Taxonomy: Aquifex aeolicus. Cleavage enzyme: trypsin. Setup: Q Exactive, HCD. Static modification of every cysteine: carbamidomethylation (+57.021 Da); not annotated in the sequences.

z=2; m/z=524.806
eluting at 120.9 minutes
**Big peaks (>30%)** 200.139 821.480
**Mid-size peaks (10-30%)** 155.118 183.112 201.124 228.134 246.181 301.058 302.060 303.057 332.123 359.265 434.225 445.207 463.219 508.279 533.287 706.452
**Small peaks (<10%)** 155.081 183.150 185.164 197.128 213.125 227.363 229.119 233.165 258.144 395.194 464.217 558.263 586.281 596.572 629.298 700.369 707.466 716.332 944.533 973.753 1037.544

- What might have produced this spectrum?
  #1 NIDFSIIVK, near certain, 99%

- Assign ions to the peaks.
  200.14: a2
821.48: y7
183.11: internal SI-18
463.22: internal IDFS
228.13: b2
706.45: y6
359.27: y3
201.12: internal SI
246.18: y2
229.12: internal ID

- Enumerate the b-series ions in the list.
  b2.